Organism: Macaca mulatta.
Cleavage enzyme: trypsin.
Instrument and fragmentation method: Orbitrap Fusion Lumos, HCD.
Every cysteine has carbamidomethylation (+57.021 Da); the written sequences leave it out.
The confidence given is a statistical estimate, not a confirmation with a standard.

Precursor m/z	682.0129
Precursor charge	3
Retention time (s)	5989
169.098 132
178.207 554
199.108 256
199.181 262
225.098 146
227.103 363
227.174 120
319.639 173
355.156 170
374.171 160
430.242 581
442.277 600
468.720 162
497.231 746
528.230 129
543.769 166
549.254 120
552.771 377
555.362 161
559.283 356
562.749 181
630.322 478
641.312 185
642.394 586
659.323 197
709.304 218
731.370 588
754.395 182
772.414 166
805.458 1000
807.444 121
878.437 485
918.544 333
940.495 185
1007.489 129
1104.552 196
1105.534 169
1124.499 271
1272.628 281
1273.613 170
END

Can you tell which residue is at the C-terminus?
Arginine, symbol R.

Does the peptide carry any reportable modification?
No, none to report.

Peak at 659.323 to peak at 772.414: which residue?
The observed gap, 113.091, agrees with the residue mass of leucine or isoleucine (L/I), 113.084.

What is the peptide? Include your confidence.
ILSDETLPAPEFTAEPASR [99%]

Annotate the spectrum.
y4+ (430.242), y5+ +E (559.283), y6+ +A (630.322), y7+ +T (731.370), y8+ +F (878.437), y9+ +E (1007.489), y10+ +P (1104.552), y10++ (552.771), y12+ +PA (1272.628), b2+ +IL (227.174), b6+ (659.323), b7+ +L (772.414), b9+ +PA (940.495), y10-H2O++ (543.769), b6-H2O+ (641.312), b7-H2O+ (754.395), a2+ (199.181), internal PA (169.098), internal PE-CO (199.108), internal PE (227.103), internal PEF (374.171)

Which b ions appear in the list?
b2, b6, b7 and b9.